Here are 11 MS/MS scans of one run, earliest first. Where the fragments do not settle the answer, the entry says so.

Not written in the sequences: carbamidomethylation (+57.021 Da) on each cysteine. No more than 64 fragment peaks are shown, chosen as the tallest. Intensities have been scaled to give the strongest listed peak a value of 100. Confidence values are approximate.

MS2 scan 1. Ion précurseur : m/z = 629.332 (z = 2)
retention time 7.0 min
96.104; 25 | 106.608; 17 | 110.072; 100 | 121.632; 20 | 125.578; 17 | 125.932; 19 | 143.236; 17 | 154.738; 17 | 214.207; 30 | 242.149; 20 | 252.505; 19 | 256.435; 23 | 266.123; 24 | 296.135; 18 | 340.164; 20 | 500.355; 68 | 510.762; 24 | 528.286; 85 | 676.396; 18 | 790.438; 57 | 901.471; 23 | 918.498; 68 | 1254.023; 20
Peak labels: y6 = 676.396; y7 +N = 790.438; y8 +Q = 918.498; y9 2+ +H = 528.286; b3 +TTH = 340.164; y8-NH3 = 901.471; internal-HQ = 266.123; immonium H = 110.072
ID: TTHQNTISTVR
Chance of being right: 90%
Mods: none; Explained intensity: 53%; Bond coverage: 4 of 10; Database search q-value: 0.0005; Neutral mass: 1256.649 Da; Residues the ladder does not order: T6-R11

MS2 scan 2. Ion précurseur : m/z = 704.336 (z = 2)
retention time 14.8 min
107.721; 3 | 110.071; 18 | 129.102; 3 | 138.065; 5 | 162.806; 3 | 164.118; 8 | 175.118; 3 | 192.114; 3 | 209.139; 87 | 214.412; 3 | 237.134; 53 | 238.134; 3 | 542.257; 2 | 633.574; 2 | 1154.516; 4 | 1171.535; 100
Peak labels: y1 +R = 175.118; y9 = 1171.535; b2 +HV = 237.134; y9-NH3 = 1154.516; a2 = 209.139; internal-PNTTQ = 542.257; immonium H = 110.071
ID: HVPNTTQEYYR
Chance of being right: 60%
Neutral mass: 1406.657 Da

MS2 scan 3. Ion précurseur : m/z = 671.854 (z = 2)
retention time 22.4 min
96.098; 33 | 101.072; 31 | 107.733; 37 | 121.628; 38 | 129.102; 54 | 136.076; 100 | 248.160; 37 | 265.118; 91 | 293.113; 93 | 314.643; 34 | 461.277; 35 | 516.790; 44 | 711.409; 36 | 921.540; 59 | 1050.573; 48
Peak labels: y2 +TK = 248.160; y6 = 711.409; y8 +PI = 921.540; y8 2+ = 461.277; y9 +E = 1050.573; b2 +YE = 293.113; y1-H2O = 129.102; y9-H2O 2+ = 516.790; a2 = 265.118; immonium Y = 136.076
ID: YEEPIHQVVTK
Chance of being right: 90%
Mods: none; Explained intensity: 78%; Bond coverage: 4 of 10; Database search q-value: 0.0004; Neutral mass: 1341.693 Da; Residues the ladder does not order: Y1-E2, P4-I5, H6-V9, T10-K11

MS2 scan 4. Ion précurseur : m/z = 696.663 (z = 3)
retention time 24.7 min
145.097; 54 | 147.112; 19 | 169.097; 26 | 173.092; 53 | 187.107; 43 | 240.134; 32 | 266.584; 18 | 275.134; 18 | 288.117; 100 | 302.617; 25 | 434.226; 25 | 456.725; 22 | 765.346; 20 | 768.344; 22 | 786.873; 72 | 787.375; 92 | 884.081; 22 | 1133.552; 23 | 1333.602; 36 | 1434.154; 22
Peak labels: y1 +K = 147.112; y4 +EAS = 434.226; y11 = 1133.552; y13 +AE = 1333.602; y16 2+ +PAA = 786.873; b2 +TA = 173.092; b3 +D = 288.117; a2 = 145.097; internal-PA = 169.097; internal-PAA = 240.134; y16 2+ 13C = 787.375
ID: TADVEPAAAENVDDGAKEASK
Chance of being right: 90%
Mods: none; Explained intensity: 72%; Bond coverage: 7 of 20; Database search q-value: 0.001; Neutral mass: 2086.967 Da; Residues the ladder does not order: T1-A2, V4-E5, P6-A8, A9-E10, N11-K17, E18-S20

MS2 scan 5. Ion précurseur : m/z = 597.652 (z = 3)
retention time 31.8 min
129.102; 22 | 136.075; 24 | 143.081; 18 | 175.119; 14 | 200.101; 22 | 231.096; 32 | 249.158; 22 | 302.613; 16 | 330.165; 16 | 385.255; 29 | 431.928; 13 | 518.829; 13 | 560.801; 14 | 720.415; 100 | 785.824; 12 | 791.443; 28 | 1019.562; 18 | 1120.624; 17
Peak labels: y1 +R = 175.119; y3 +PI = 385.255; y6 +PTH = 720.415; y9 +DLA = 1019.562; b2 +AA = 143.081; internal-AQ = 200.101; internal-TE = 231.096; internal-TEV = 330.165
ID: AATEVAQTDLAPTHPIR
Chance of being right: 90%
Mods: none; Explained intensity: 58%; Bond coverage: 5 of 16; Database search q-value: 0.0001; Neutral mass: 1789.934 Da; Residues the ladder does not order: T3-T8, D9-A11, P12-H14, P15-I16

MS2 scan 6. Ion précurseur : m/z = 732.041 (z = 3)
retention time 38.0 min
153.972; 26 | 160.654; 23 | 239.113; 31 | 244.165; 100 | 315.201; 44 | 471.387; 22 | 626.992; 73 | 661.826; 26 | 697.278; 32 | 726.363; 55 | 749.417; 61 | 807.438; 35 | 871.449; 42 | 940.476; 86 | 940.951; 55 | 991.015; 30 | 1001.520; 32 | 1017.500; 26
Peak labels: y2 +PK = 244.165; y3 +A = 315.201; y10 = 1001.520; y14 2+ = 749.417; y16 2+ +ED = 871.449; y17 3+ +H = 626.992; b6 = 697.278; b11 2+ = 661.826; b17 2+ = 940.476; precursor-NH3 3+ = 726.363; internal-TH = 239.113
ID: (+42.01)-ATTHEDVRQLESLGKGDAPK
Chance of being right: 90%
Mods: acetylation on the N-terminus; Explained intensity: 73%; Bond coverage: 7 of 19; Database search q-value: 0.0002; Neutral mass: 2193.101 Da; Residues the ladder does not order: A1-T3, E5-D6, V7-L10, S12-D17, P19-K20

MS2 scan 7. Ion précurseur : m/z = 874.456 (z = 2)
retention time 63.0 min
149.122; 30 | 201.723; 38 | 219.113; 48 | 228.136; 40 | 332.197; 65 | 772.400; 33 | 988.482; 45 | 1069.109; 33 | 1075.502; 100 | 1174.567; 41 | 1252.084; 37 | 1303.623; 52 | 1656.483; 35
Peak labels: y10 = 988.482; y11 +S = 1075.502; y12 +V = 1174.567; y13 +E = 1303.623; b2 +AF = 219.113; b3 +L = 332.197; internal-LN = 228.136
ID: AFLIEVSGGLNESNAAR
Chance of being right: 90%
Mods: none; Explained intensity: 65%; Bond coverage: 6 of 16; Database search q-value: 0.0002; Neutral mass: 1746.897 Da; Residues the ladder does not order: A1-F2, G8-R17

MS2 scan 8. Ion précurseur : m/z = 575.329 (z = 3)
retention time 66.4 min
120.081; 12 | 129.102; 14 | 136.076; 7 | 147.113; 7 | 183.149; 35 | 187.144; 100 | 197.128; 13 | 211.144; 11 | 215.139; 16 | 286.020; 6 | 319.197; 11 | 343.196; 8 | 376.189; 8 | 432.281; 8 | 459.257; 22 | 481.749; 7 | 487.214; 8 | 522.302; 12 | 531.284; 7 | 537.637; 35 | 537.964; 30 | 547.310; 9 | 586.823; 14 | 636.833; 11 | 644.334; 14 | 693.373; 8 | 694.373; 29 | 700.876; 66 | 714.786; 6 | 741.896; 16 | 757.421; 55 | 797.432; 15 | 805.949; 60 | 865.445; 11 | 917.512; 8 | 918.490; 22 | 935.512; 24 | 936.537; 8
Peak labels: y1 +K = 147.113; y8 2+ = 522.302; y9 2+ +E = 586.823; y10 2+ +D = 644.334; y11 2+ +L = 700.876; y12 2+ +I = 757.421; y13 2+ +P = 805.949; y13 3+ = 537.637; b2 +IP = 211.144; y1-H2O = 129.102; y13-NH3 2+ = 797.432; a2 = 183.149
ID: IPILDELRDRLNEK
Chance of being right: 99%
Mods: none; Explained intensity: 45%; Bond coverage: 7 of 13; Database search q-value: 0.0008; Neutral mass: 1722.965 Da; Residues the ladder does not order: L7-E13

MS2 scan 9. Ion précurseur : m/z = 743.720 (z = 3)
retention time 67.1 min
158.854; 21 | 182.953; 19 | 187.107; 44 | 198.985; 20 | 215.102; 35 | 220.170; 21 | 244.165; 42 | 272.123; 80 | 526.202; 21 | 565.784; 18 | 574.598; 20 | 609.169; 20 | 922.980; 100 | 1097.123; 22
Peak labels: y15 2+ = 922.980; b2 +DV = 215.102; b3 +G = 272.123; a2 = 187.107
ID: DVGIPDSDIIRWDIEETKK
Chance of being right: 60%
Neutral mass: 2228.138 Da

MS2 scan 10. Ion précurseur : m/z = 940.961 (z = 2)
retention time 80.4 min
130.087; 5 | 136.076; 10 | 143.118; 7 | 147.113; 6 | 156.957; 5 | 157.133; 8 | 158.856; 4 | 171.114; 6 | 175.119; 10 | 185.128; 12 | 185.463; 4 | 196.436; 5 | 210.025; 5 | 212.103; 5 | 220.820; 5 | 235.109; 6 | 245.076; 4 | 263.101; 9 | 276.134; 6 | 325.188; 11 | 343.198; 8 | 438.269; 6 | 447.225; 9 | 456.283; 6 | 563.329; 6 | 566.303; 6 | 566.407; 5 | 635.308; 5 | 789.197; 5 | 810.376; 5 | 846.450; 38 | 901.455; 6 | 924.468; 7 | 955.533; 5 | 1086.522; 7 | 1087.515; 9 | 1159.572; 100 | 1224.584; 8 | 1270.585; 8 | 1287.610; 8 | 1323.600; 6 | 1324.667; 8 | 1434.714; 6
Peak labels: y1 +R = 175.119; y4 +LQF = 563.329; y7 +PGE = 846.450; y10 +PSE = 1159.572; y11 +Q = 1287.610; y12 +F = 1434.714; b2 +AL = 185.128; b4 +FD = 447.225; y11-NH3 = 1270.585; y11-H2O 2+ = 635.308; a2 = 157.133; internal-FD-CO = 235.109; internal-FD = 263.101; internal-FQ = 276.134
ID: ALFDFQPSEPGELQFR
Chance of being right: 90%
Mods: none; Explained intensity: 56%; Bond coverage: 7 of 15; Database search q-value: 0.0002; Neutral mass: 1879.907 Da; Residues the ladder does not order: A1-L2, F3-D4, P7-E9, P10-E12, L13-F15

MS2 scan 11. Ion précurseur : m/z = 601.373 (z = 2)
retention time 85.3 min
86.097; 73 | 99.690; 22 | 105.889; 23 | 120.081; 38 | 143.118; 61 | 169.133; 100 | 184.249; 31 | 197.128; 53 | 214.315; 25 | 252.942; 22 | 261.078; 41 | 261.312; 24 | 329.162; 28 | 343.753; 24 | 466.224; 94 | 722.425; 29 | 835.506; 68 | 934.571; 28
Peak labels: y6 = 722.425; y7 +L = 835.506; y8 +V = 934.571; a2 = 143.118; immonium L/I = 86.097; immonium F = 120.081
ID: GLPVLFLAMIK
Chance of being right: 90%
Mods: none; Explained intensity: 38%; Bond coverage: 3 of 10; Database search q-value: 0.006; Neutral mass: 1200.731 Da; Residues the ladder does not order: G1-P3, F6-K11

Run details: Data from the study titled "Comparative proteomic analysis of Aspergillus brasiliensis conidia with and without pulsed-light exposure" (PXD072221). The sample was taken from Aspergillus brasiliensis CBS 101740. Shotgun proteomics compared Aspergillus brasiliensis conidia exposed to a high-fluence pulsed-light treatment (xenon lamp) with untreated conidia, to assess molecular alterations such as oxidative damage. Four biological replicates per condition, label-free. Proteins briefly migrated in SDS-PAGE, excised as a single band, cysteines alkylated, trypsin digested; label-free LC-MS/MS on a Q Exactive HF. Conditions of this sample: strain: CBS 101740; material: conidia; treatment: pulsed light; dose: 1.24 J/cm2. The peptides come from proteins digested with trypsin. Acquisition was done on Q Exactive HF.